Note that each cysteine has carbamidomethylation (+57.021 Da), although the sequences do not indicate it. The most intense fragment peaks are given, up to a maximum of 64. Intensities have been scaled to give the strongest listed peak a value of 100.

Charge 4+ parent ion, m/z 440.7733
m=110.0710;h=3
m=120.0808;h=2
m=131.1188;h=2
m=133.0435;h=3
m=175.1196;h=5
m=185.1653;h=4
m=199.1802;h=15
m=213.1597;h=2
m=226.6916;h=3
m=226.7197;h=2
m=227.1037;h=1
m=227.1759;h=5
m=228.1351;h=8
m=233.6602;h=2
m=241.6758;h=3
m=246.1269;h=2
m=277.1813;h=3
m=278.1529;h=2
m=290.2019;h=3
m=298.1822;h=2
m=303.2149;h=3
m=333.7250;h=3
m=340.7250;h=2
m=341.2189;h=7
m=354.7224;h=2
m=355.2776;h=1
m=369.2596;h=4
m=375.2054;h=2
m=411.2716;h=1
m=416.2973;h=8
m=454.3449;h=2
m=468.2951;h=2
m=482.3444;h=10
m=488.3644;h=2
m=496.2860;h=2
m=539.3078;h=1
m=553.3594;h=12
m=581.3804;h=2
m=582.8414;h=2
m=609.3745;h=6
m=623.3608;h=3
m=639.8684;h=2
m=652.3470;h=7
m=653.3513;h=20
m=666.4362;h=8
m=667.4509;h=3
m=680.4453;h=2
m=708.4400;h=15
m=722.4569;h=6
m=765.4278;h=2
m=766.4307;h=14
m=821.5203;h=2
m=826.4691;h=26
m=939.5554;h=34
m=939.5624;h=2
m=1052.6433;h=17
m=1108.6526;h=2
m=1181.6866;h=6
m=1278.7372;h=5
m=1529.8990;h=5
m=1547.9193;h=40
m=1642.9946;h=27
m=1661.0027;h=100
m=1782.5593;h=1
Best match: VLRLPEILCIHLKR (confidence 0.99)
Calculated mass: 1759.0655 Da
Precursor mass error: -0.8 ppm
Explained intensity: 77%
Cleavages seen: 13 of 13
From protein: Ubiquitin carboxyl-terminal hydrolase 20 (USP20, Q9Y2K6)
Organism: Homo sapiens
Marked peaks: H immonium 110.0710 | C(cam) immonium 133.0435 | y1 175.1196 | a2 185.1653 | internal-IL-CO 199.1802 | b2 213.1597 | internal-PE 227.1037 | internal-IL 227.1759 | b4 2+ 241.6758 | y4 2+ 277.1813 | b5 2+ 290.2019 | y2 303.2149 | y5 2+ 333.7250 | b6 2+ 354.7224 | b3 369.2596 | b7 2+ 411.2716 | y3 416.2973 | b4 482.3444 | internal-RLPE 496.2860 | b9-NH3 2+ 539.3078 | y4 553.3594 | y10 2+ 639.8684 | y5 666.4362 | a6 680.4453 | b6 708.4400 | b7 821.5203 | y6 826.4691 | y7 939.5554 | y8 1052.6433 | y9 1181.6866 | y10 1278.7372 | y12-H2O 1529.8990 | y12 1547.9193 | y13-H2O 1642.9946 | y13 1661.0027

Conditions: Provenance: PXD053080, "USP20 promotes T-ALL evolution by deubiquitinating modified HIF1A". The sample material stems from Homo sapiens. Conditions of this sample: material: cell lysate immunoprecipitate; genotype: USP20-Flag overexpression; treatment: anti-Flag (USP20-Flag) pull-down. Proteolysis was carried out with trypsin. Spectrometer: Orbitrap Exploris 480. Processing: isotope clusters collapsed and converted to charge 1; other peaks left as measured.